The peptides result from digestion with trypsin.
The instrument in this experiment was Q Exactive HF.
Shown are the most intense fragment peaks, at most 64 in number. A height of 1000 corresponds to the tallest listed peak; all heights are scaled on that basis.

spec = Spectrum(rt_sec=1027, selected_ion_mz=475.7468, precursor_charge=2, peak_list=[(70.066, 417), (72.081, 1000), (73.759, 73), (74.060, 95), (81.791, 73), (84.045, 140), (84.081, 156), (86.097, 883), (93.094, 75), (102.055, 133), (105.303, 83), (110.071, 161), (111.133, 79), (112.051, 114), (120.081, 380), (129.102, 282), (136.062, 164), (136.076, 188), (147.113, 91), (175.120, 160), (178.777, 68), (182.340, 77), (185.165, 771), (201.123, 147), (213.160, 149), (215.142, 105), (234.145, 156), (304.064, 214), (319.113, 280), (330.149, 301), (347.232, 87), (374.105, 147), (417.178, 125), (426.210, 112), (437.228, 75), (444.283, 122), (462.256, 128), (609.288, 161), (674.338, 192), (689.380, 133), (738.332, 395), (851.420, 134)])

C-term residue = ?
K, lysine.

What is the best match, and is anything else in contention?
VLEM[+15.9949]DISK - very strong, 99%

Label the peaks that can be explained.
72.081: imm(V) | 84.045: imm(E-H2O) | 84.081: imm(K-NH3) | 86.097: imm(L/I) | 102.055: imm(E) | 129.102: y1-H2O | 147.113: y1 | 185.165: a2 | 201.123: internal IS | 213.160: b2 | 234.145: y2 | 347.232: y3 | 426.210: y7 2+ | 462.256: y4 | 609.288: y5 | 674.338: y6-CH4SO | 738.332: y6 | 851.420: y7

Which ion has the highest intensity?
The identity of the m/z 72.081 peak is imm(V): the immonium ion of valine.

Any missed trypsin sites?
The peptide contains none.